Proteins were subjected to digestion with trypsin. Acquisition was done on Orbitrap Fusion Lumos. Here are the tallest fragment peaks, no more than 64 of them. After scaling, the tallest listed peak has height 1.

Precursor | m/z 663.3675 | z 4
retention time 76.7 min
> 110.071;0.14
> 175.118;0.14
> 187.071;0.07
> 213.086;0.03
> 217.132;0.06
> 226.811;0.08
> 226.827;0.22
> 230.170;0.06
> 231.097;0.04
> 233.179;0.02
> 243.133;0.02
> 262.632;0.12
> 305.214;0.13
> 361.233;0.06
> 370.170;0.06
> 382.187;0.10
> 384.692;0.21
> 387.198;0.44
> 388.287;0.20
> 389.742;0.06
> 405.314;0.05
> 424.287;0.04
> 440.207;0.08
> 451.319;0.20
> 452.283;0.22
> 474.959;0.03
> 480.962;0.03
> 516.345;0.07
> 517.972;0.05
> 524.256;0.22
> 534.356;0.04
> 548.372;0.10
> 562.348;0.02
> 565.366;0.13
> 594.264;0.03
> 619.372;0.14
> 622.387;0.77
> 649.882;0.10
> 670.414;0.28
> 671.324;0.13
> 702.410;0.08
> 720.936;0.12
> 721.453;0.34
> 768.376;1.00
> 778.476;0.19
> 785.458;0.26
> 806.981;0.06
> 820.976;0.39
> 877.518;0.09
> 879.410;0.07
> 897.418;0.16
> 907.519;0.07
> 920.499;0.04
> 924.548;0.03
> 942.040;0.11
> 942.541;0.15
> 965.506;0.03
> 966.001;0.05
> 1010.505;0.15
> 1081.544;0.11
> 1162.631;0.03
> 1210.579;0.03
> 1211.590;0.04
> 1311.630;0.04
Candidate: (+304.21)-FLGVGEK(+304.21)TEALEPFHPDR, probability 0.99
Modified residues: a TMTpro tag on the N-terminus and a TMTpro tag on K7
Intensity explained: 82%
Cleavages seen: 16 of 17
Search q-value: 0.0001
Observed mass: 2649.441 Da
Peak identities: imm(H) (110.071), y1 (175.118), GE internal (187.071), PD internal (213.086), TE internal (231.097), LE internal (243.133), y4^2 (262.632), whole tag (305.214), y3-NH3 (370.170), PFH internal (382.187), y6^2 (384.692), y3 (387.198), a1 (424.287), y7-H2O^2 (440.207), b1 (452.283), K(+304.21)T-H2O internal (516.345), y4 (524.256), K(+304.21)T internal (534.356), EK(+304.21) internal (562.348), b2 (565.366), PFHPD internal (594.264), GEK(+304.21) internal (619.372), b3 (622.387), b7^2 (670.414), y5 (671.324), b8^2 (720.936), b4 (721.453), y6 (768.376), b5 (778.476), b9^2 (785.458), b10^2 (820.976), b11^2 (877.518), y7-H2O (879.410), y7 (897.418), b6 (907.519), b12^2 (942.040), b12^2 13C (942.541), y14^2 (965.506), y14^2 13C (966.001), y8 (1010.505), y9 (1081.544), y10 (1210.579), y10 13C (1211.590), y11 (1311.630)